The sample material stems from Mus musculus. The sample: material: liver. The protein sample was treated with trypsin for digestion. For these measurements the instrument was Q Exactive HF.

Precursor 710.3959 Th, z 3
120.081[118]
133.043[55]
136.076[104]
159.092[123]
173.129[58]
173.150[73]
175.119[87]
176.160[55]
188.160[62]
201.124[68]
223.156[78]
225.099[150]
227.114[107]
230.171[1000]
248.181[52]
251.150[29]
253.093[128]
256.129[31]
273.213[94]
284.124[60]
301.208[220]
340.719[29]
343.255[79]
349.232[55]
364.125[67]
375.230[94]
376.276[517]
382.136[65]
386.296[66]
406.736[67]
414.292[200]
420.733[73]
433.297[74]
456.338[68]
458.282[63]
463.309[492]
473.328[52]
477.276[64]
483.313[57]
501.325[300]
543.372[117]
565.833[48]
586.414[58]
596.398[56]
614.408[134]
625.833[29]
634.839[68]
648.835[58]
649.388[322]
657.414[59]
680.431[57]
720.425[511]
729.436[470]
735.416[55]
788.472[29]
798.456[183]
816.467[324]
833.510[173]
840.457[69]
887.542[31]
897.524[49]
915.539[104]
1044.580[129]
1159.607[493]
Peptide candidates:
* (+229.16)-ALSIDSVEDHLAWSK(+229.16) [high, 99%]
Mods: a TMT 6/10/11-plex tag on the N-terminus and a TMT 6/10/11-plex tag on K15
Elemental formula: C90[13C]8H155N21[15N]2O29
Monoisotopic mass: 2128.1570 Da
Backbone bonds with an ion: 14 of 14
Taxon: Mus musculus
Stretches of unproven order: none
Interpreted peaks: [(159.092, "immonium W"), (173.129, "int. LS-CO"), (201.124, "int. LS"), (223.156, "y2-H2O^2"), (225.099, "int. DH-CO"), (230.171, "tag ion"), (251.150, "int. HL"), (253.093, "int. DH"), (273.213, "a1"), (301.208, "b1"), (364.125, "int. EDH-H2O"), (376.276, "y1"), (382.136, "int. EDH"), (386.296, "a2"), (414.292, "b2"), (463.309, "y2"), (473.328, "a3"), (477.276, "y6-NH3^2"), (483.313, "b3-H2O"), (501.325, "b3"), (586.414, "a4"), (596.398, "b4-H2O"), (614.408, "b4"), (648.835, "b10^2"), (649.388, "y3"), (720.425, "y4"), (729.436, "b5"), (788.472, "a6"), (798.456, "b6-H2O"), (816.467, "b6"), (833.510, "y5"), (887.542, "a7"), (897.524, "b7-H2O"), (915.539, "b7"), (1044.580, "b8"), (1159.607, "b9")]